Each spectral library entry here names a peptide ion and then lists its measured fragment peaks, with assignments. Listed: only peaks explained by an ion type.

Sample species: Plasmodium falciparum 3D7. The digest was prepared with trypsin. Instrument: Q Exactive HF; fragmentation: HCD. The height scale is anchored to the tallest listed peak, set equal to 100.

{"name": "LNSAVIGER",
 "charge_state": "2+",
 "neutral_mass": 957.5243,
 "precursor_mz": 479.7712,
 "mz": [72.081, 84.045, 86.097, 87.056, 102.055, 112.088, 143.118, 158.092, 159.077, 171.113, 175.119, 187.071, 200.139, 202.083, 211.108, 228.134, 240.134, 255.108, 258.145, 273.121, 297.155, 298.139, 315.167, 344.157, 361.182, 369.179, 457.239, 474.268, 573.335, 644.370, 731.405, 828.422, 845.448],
 "intensity": [21, 7, 100, 7, 4, 4, 3, 7, 4, 2, 24, 3, 6, 6, 12, 13, 3, 3, 9, 3, 8, 3, 4, 7, 12, 3, 6, 23, 18, 10, 26, 4, 10],
 "ann": ["immonium V", "immonium E-H2O", "immonium L/I", "immonium N", "immonium E", "immonium R-NH3", "int(AV-CO)", "y1-NH3", "int(SA)", "int(AV)", "y1", "int(GE)", "a2", "int(NS)", "b2-NH3", "b2", "int(SAV-H2O)", "int(NSA-H2O)", "int(SAV)", "int(NSA)", "b3-H2O", "b3-NH3", "b3", "y3-NH3", "y3", "b4-NH3", "y4-NH3", "y4", "y5", "y6", "y7", "y8-NH3", "y8"]}
Estimated probability: 99%

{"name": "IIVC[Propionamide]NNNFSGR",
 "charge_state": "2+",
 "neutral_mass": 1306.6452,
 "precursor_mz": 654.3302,
 "mz": [112.087, 120.081, 158.092, 175.119, 199.180, 227.175, 232.140, 246.127, 274.122, 289.096, 302.145, 319.171, 387.208, 466.241, 563.257, 580.280, 677.299, 694.326, 791.337, 808.368, 964.412, 965.392, 982.415, 1081.482, 1194.562],
 "intensity": [7, 20, 6, 17, 100, 52, 5, 11, 7, 6, 4, 14, 3, 10, 5, 7, 7, 15, 9, 34, 4, 8, 60, 55, 6],
 "ann": ["immonium R-NH3", "immonium F", "y1-NH3", "y1", "a2", "b2", "y2", "int(VC[Propionamide]-CO)", "int(VC[Propionamide])", "int(C[Propionamide]N)", "y3-NH3", "y3", "int(IVC[Propionamide])", "y4", "y5-NH3", "y5", "y6-NH3", "y6", "y7-NH3", "y7", "y8-H2O", "y8-NH3", "y8", "y9", "y10"]}
Estimated probability: 90%